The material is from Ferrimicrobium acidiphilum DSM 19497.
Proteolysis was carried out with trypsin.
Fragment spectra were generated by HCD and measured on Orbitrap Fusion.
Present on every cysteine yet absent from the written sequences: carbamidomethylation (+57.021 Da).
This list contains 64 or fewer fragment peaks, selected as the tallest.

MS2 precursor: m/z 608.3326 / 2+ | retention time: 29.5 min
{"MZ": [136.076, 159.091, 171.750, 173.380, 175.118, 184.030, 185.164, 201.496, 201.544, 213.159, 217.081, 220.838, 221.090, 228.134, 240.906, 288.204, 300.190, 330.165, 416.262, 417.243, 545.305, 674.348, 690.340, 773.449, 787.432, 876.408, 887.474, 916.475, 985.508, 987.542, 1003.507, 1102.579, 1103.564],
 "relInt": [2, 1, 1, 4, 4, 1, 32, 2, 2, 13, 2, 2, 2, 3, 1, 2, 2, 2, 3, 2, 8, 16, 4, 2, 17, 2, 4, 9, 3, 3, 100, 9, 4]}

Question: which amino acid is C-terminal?
Arginine, R.

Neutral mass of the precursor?
1214.651 Da, calculated as (m/z − 1.00728) × 2.

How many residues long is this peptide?
10 amino acid residues.

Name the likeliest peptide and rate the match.
  IVSELEEQLR - 0.99

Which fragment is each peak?
ion	m/z
y1	175.118
a2	185.164
b2	213.159
int. SE	217.081
y2	288.204
b3	300.190
int. SEL	330.165
y3	416.262
y4	545.305
y5	674.348
y6	787.432
y7	916.475
y8	1003.507
y9	1102.579

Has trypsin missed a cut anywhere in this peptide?
Count: 0.

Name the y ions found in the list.
y1, y2, y3, y4, y5, y6, y7, y8 and y9.